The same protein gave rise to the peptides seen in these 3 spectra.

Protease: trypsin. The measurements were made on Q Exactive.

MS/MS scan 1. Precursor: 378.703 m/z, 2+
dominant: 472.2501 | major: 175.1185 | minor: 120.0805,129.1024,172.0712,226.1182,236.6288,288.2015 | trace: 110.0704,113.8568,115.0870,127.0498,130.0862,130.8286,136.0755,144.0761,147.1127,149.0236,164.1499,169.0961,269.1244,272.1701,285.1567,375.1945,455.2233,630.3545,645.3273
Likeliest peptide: NGLPAER
Probability correct: 95%
Fragment assignments: a2+ = 144.0761; int PA = 169.0961; b2+ = 172.0712; y1+ = 175.1185; y4++ = 236.6288; b3+ = 285.1567; y3+ = 375.1945; y4-NH3+ = 455.2233; y4+ = 472.2501

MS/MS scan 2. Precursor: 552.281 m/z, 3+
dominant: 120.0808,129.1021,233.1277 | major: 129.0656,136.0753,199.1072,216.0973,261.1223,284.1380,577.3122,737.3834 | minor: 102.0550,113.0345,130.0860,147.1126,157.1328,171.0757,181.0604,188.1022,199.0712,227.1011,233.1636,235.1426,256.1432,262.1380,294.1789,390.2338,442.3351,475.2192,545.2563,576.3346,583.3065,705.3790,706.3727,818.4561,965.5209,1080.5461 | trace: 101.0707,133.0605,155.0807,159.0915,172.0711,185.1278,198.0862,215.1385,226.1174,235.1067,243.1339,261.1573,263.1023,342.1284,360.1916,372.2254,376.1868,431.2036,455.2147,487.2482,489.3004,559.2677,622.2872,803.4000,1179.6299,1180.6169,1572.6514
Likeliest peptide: TNPYVDFLESVKDK
Probability correct: 99%
Fragment assignments: imm E = 102.0550; imm F = 120.0808; y1-H2O+ = 129.1021; y1-NH3+ = 130.0860; imm Y = 136.0753; y1+ = 147.1126; a2+ = 188.1022; b2-H2O+ = 198.0862; b2-NH3+ = 199.0712; b2+ = 216.0973; y2+ = 262.1380; int PYV = 360.1916; y3-H2O+ = 372.2254; int DFL = 376.1868; y3+ = 390.2338; int PYVD = 475.2192; y4+ = 489.3004; y5+ = 576.3346; int PYVDF = 622.2872; y6+ = 705.3790; y7+ = 818.4561; y8+ = 965.5209; y9+ = 1080.5461; y10+ = 1179.6299

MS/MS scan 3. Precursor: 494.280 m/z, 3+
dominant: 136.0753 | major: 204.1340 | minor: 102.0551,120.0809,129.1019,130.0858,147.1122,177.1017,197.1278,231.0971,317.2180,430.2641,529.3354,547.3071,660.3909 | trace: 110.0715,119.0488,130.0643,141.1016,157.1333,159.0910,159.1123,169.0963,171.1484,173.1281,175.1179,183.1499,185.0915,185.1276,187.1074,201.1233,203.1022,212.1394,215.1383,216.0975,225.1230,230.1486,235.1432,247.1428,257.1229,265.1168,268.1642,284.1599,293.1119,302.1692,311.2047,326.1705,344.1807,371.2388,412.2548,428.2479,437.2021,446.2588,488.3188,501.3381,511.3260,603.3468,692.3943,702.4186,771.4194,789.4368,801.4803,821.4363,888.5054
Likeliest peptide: KTTVVYELTELGK
Probability correct: 99%
Fragment assignments: imm E = 102.0551; y1-H2O+ = 129.1019; y1-NH3+ = 130.0858; imm Y = 136.0753; y1+ = 147.1122; y3++ = 159.1123; int TV-CO = 173.1281; int TT-H2O = 185.0915; y2-NH3+ = 187.1074; int LT-H2O = 197.1278; int TV = 201.1233; int TT = 203.1022; y2+ = 204.1340; b2-H2O+ = 212.1394; int LT = 215.1383; b2+ = 230.1486; int TE = 231.0971; int YE-CO = 265.1168; int TTV-H2O = 284.1599; int YE = 293.1119; int TTV = 302.1692; y3+ = 317.2180; int ELT-H2O = 326.1705; int ELT = 344.1807; b4-H2O+ = 412.2548; y4-H2O+ = 428.2479; b4+ = 430.2641; y4+ = 446.2588; a5+ = 501.3381; b5-H2O+ = 511.3260; b5+ = 529.3354; y5+ = 547.3071; y6+ = 660.3909; b6+ = 692.3943; y7-H2O+ = 771.4194; y7+ = 789.4368; b7+ = 821.4363

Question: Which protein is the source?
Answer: phenylalanine--tRNA ligase (HMPREF9195_00394, A0AA87TFL4, Treponema medium).

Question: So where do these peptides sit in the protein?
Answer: KTTVVYELTELGK (62-74), NGLPAER (79-85), TNPYVDFLESVKDK (257-270).

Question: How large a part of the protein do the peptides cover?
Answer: The peptides cover 34 of the 515 residues, i.e. 7%.